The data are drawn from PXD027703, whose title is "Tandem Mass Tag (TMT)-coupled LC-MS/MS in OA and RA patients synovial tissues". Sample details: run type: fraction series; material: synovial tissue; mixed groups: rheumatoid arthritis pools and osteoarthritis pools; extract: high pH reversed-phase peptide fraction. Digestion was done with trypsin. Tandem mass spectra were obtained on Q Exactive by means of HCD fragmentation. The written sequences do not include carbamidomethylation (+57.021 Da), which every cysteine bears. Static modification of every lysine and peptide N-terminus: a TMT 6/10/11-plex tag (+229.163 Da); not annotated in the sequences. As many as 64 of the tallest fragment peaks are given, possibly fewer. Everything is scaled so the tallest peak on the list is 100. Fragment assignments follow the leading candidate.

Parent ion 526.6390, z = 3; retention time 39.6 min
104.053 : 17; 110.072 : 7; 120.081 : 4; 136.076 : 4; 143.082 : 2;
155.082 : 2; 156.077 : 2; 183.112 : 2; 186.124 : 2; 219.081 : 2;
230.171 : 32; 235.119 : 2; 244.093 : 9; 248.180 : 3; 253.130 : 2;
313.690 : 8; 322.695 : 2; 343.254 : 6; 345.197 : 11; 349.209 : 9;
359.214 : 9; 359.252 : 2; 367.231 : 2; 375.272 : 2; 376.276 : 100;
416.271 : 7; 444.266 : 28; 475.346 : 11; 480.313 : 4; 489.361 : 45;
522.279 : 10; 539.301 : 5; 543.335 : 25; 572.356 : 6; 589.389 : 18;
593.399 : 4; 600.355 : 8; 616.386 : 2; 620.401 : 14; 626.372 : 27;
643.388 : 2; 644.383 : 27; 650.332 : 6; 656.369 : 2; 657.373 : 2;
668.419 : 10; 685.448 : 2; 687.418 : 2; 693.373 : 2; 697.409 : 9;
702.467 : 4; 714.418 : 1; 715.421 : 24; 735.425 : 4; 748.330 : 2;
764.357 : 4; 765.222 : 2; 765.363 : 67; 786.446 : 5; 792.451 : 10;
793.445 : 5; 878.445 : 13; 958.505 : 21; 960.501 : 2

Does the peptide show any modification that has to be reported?
No, none to report.

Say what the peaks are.
  376.276 y1
  489.361 y2
  620.401 y3
  735.425 y4
  792.451 y5
  345.197 b1
  444.266 b2
  543.335 b3
  644.383 b4
  715.421 b5
  958.505 b8
  359.252 y1-NH3
  359.214 y4-H2O++
  626.372 b4-H2O
  697.409 b5-H2O
  416.271 a2
  616.386 a4
  143.082 internal AA
  244.093 internal AGD
  104.053 imm. M
  230.171 whole tag

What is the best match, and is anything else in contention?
{"DVVTAAGDMLK": "confident, 99%"}
Probably mixed in: EYQDLLNVK/3 at m/z 527.31, with y2 475.346, b2 522.279, y3 589.389, b3 650.332, b4 765.363, b5 878.445